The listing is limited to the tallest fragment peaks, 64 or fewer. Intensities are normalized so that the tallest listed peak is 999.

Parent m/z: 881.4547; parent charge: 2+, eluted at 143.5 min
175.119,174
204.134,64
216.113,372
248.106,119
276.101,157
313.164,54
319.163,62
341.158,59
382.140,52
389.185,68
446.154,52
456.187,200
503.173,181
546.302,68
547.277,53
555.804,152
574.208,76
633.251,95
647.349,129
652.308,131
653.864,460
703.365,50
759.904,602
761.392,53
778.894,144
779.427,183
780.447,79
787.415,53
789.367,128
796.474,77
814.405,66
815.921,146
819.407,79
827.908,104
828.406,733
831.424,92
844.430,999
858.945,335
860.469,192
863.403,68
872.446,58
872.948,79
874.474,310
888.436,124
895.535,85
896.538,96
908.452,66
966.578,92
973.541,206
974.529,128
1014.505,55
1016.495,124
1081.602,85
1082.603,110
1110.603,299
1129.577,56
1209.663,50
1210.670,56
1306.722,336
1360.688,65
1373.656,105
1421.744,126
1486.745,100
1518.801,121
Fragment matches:
175.119  y1 +R
546.302  y6
647.349  y7 +T
874.474  y9 +NI
973.541  y10 +V
1110.603  y11 +H
555.804  y11^2+
1209.663  y12 +V
1306.722  y13 +P
653.864  y13^2+
1421.744  y14 +D
1518.801  y15 +P
759.904  y15^2+
341.158  b2 +[+57.0215]-WP
456.187  b3 +D
652.308  b5 +PV
789.367  b6 +H
888.436  b7 +V
1486.745  b14
216.113  a1
313.164  a2
872.446  p-18^2+
872.948  p-17^2+
1210.670  y12 isotope
Possible peptides:
1. [+57.0215]-WPDPVHVNITGGGVTR - 85%
Elemental formula: C78H120N24O23
Calculated mass: 1760.8958 Da
Matched intensity: 44%
Cleavages seen: 11 of 15
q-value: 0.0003
Neutral mass: 1760.895 Da

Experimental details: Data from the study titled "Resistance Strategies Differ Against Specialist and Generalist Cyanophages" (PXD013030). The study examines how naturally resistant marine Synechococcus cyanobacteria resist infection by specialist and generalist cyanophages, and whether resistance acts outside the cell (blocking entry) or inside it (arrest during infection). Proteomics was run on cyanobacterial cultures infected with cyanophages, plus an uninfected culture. Sample details: organism: Synechococcus; treatment: cyanophage infection. Enzyme: trypsin. These are HCD spectra acquired on Q Exactive.